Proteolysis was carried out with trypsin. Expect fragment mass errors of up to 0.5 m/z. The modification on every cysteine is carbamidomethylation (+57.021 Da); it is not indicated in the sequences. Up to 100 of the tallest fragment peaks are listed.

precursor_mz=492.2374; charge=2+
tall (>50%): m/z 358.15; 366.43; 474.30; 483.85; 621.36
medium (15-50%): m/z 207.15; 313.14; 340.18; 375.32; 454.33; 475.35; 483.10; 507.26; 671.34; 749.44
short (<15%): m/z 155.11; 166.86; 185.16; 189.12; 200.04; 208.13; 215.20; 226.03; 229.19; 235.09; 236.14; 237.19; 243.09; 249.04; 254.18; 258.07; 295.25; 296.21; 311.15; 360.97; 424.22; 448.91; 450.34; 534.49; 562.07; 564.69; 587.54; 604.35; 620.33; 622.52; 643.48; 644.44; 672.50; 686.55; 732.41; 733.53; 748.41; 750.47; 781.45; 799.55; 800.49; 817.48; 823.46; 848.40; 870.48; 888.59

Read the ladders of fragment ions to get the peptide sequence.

From precursor m/z 492.2374 and charge 2+, the neutral mass comes to 982.460 Da.

The y series is read from the C-terminus and starts from water plus a proton (19.018):
y? 185.16: +166.14 = residues left unassigned
y? 313.14: +127.98 = K/Q
y? 450.34: +137.20 = H
y? 507.26: +56.92 = G
y? 621.36: +114.10 = N
y? 749.44: +128.08 = K/Q
Gap between the last y ion and the whole peptide (MH+): 234.03 = a gap, perhaps A + Y, or F + S, or H + P, or M(+15.99) + S

b series, read from the N-terminus, starting from a proton (1.007):
b2 235.09: +234.08 = a gap, perhaps A + Y, or F + S, or H + P, or M(+15.99) + S
b? 671.34: +436.25 = residues left unassigned
b? 799.55: +128.21 = K/Q
Remainder from the last b ion to MH+ minus water: 165.91 = residues left unassigned

These singly charged ions give only part of the sequence: [gap 234.08](K/Q)NGH(K/Q)[gap 166.14].

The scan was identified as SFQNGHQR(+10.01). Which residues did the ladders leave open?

234.08 Da is SF, whose residues add up to 234.100.
166.14 Da is R(+10.01), whose residues add up to 166.109.
Total: 982.461 Da calculated, 982.460 Da from the precursor.

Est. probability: 99%
Matched peaks: 621.36 = y5+, 483.10 = precursor-H2O++, 749.44 = y6+, 507.26 = y4+, 313.14 = y2+, 207.15 = a2+, 375.32 = y6++, 671.34 = b6+, 732.41 = y6-NH3+, 448.91 = y7++, 450.34 = y3+, 185.16 = y1+, 799.55 = b7+, 235.09 = b2+, 622.52 = y5+ iso1, 750.47 = y6+ iso1, 672.50 = b6+ iso1, 733.53 = y6-NH3+ iso1, 296.21 = y2-NH3+, 254.18 = y4++, 311.15 = y5++, 604.35 = y5-NH3+, 295.25 = y2-H2O+, 781.45 = b7-H2O+